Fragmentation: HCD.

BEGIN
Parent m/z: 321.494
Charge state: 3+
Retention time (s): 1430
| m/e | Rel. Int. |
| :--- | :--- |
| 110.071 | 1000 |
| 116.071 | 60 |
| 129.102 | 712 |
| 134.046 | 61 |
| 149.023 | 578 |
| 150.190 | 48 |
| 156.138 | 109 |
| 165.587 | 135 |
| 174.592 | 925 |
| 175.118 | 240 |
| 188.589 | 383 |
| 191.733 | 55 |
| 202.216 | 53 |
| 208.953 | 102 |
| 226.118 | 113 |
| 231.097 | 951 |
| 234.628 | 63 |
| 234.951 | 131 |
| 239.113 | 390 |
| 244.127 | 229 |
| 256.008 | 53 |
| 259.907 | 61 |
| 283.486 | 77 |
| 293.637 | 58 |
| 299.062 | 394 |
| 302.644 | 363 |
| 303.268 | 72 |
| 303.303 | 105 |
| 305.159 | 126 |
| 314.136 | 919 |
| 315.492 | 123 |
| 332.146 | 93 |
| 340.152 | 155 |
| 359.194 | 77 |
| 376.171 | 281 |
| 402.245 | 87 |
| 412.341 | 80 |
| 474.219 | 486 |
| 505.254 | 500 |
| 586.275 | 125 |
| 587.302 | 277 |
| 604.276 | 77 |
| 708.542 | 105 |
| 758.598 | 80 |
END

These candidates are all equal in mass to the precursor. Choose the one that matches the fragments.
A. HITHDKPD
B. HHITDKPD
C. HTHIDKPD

Candidate C. Matched b and y ions by option: 6 for A, 6 for B and 10 for C.

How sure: confident
Assigned peaks:
110.07 → immonium H
231.10 → y2
474.22 → y4
239.11 → b2
188.59 → b3(2+)
302.64 → b5(2+)
376.17 → b3
587.30 → y5
244.13 → int DK
586.28 → b5-H2O
315.49 → precursor-H2O(3+)
359.19 → y3
604.28 → b5
134.05 → y1
293.64 → b5-H2O(2+)